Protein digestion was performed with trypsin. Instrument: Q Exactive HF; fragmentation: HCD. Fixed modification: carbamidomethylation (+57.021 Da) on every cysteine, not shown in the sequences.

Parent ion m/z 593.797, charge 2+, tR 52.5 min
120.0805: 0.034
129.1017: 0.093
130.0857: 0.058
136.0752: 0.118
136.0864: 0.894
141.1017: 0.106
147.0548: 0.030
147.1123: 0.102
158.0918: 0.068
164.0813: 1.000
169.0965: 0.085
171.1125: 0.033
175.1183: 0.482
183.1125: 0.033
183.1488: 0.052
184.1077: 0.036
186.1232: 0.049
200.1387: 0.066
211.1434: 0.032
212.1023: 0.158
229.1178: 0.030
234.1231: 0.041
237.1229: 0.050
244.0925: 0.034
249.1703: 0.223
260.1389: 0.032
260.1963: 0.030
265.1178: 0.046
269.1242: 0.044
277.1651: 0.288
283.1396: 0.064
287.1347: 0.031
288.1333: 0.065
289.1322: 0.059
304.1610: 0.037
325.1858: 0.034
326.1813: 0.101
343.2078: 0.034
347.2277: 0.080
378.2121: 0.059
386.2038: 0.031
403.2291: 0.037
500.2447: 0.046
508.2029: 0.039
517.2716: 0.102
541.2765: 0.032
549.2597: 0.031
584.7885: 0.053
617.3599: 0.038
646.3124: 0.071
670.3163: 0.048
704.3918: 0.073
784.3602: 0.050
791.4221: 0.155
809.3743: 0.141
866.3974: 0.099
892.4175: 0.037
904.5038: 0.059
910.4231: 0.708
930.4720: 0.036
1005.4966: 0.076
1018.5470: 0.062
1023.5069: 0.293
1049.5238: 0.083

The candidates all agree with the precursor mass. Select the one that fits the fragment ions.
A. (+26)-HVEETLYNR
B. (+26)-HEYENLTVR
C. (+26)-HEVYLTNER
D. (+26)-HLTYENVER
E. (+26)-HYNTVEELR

D

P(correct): 0.85
Fragment ions: y1 (175.1183) | y2 (304.1610) | y3 (403.2291) | y4 (517.2716) | y5 (646.3124) | y6 (809.3743) | y7 (910.4231) | y8 (1023.5069) | b1 (164.0813) | b2 (277.1651) | b3 (378.2121) | b4 (541.2765) | b5 (670.3163) | b6 (784.3602) | y1-NH3 (158.0918) | y2-NH3 (287.1347) | y3-NH3 (386.2038) | y4-NH3 (500.2447) | y7-H2O (892.4175) | y8-H2O (1005.4966) | b7-NH3 (866.3974) | a1 (136.0864) | a2 (249.1703) | p-H2O 2+ (584.7885) | internal VE (229.1178) | internal TY-CO (237.1229) | internal EN (244.0925) | internal TY (265.1178) | internal TYEN (508.2029) | Imm-Y (136.0752)